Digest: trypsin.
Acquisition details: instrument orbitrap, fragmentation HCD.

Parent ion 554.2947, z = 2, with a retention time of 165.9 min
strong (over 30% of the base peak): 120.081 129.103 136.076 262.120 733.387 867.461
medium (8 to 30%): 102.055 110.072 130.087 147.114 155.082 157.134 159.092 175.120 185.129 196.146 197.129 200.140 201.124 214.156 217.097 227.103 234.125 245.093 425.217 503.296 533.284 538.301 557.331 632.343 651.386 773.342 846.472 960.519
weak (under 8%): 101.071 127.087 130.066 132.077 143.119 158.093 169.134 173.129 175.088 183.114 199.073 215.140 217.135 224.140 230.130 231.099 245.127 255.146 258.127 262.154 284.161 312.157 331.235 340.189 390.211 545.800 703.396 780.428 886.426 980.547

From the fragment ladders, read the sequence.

For the precursor at m/z 554.2947 in charge state 2+, the neutral mass is 1106.575 Da.

Beginning at water plus a proton (19.018), read the y ions from the C-terminus:
y1 175.120: +156.102 = R
y2 262.154: +87.034 = S
y3 390.211: +128.057 = Q
y4 503.296: +113.085 = L/I
y5 632.343: +129.047 = E
y6 733.387: +101.044 = T
y7 846.472: +113.085 = L/I
y8 960.519: +114.047 = N
Remaining mass between the last y ion and MH+: 147.06 = F

Result: FNLTEIQSR, 1106.572 Da (calculated). Note that the steps do not separate L from I.

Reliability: 99%
Fragment assignments:
101.07 imm. Q
102.06 imm. E
120.08 imm. F
158.09 y1-NH3
175.12 y1
234.13 a2
245.09 b2-NH3
245.13 y2-NH3
262.12 b2
262.15 y2
390.21 y3
503.30 y4
632.34 y5
733.39 y6
846.47 y7
960.52 y8
Apparently also in the isolation window: QLSELIYSR (2+), giving y3 425.22, y4 538.30, y5 651.39, y6 780.43, y7 867.46, y8 980.55